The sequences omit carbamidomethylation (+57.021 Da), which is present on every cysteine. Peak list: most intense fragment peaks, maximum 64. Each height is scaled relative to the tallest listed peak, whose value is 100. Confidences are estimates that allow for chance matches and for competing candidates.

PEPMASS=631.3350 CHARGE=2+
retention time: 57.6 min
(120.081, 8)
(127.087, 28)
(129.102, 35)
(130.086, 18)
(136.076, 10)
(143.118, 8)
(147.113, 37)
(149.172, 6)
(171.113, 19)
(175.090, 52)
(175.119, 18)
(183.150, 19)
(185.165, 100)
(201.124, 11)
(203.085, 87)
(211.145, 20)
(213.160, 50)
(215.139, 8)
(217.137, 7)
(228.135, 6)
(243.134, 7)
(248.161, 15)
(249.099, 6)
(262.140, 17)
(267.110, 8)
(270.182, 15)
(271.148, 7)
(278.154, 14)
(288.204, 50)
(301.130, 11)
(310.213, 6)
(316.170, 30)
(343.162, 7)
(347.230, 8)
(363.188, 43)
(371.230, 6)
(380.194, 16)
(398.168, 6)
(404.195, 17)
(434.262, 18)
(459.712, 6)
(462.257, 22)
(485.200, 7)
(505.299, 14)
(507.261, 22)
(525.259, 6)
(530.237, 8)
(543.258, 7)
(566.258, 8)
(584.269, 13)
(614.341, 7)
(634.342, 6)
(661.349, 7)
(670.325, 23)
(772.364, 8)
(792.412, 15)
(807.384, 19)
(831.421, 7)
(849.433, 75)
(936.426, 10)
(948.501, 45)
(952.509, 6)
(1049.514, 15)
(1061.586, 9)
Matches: {"VILEHYTQMK": "99%"}
Modifications: none
Precursor error: +1.4 ppm
Backbone bonds with an ion: 7 of 9
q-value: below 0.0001
Source protein: Aldehyde dehydrogenase (NAD) family protein (aldA, D5RD92)
Location: 468-477
Precursor neutral mass: 1260.655 Da
Residues the ladder does not order: V1-I2, T7-Q8
Fragment ions:
129.102 y1-H2O
130.086 y1-NH3
136.076 immonium Y
147.113 y1
185.165 a2
213.160 b2
278.154 y2
380.194 int(LEH)
404.195 y6^2
459.712 y7-H2O^2
507.261 y4
525.259 y8^2
530.237 int(HYTQ)
543.258 int(LEHY)
670.325 y5
807.384 y6
936.426 y7
1049.514 y8

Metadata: This sample is of Fusobacterium nucleatum subsp. nucleatum ATCC 23726 origin. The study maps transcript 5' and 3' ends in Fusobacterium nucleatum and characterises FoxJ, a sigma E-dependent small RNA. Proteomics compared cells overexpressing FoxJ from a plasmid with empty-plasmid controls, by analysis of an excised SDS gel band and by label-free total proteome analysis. Sample conditions: strain: ATCC 23726; material: cells; genome: NZ_CP028109.1. Proteins were subjected to digestion with trypsin. The instrument was Orbitrap Fusion, and the fragmentation method was HCD.